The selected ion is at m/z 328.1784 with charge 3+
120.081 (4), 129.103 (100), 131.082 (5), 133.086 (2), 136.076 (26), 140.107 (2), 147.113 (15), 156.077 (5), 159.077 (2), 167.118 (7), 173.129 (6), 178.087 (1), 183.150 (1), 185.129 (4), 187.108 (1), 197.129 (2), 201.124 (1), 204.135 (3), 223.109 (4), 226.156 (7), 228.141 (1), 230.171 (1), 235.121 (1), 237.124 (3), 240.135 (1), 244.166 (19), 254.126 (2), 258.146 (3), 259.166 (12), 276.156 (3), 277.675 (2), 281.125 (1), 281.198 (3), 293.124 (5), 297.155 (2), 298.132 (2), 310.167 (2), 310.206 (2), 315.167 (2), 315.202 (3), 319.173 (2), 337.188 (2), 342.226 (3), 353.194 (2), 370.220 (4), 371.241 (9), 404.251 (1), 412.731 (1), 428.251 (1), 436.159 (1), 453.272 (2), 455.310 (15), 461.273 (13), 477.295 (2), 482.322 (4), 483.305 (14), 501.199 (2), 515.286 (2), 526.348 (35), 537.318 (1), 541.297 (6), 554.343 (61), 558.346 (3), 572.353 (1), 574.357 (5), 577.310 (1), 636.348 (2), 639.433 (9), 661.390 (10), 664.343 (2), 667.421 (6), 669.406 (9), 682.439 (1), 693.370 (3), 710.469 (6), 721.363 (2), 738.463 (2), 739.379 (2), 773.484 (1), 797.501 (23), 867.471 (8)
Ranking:
1. GTYSIGKEK (confidence 99%)
Modifications: none
Molecular formula: C43H71N11O15
Calculated monoisotopic mass: 981.5131 Da
Mass error: +0.3 ppm
Intensity explained: 34%
Bonds covered: 7 of 8
Residues the ladder does not order: G1-T2
Ions assigned: 129.10 = y1-H2O | 131.08 = a2 | 136.08 = Imm-Y | 147.11 = y1 | 159.08 = b2 | 258.15 = y2-H2O | 276.16 = y2 | 404.25 = y3 | 412.73 = y7++ | 461.27 = y4 | 574.36 = y5 | 661.39 = y6

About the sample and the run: Organism of origin: Homo sapiens. Experimental condition: material: lung tumor tissue; clinical group: non-small cell lung carcinoma; extract: MHC class I immunoprecipitation (W6/32), eluted peptides. No protease was used to prepare these peptides. The instrument used was orbitrap.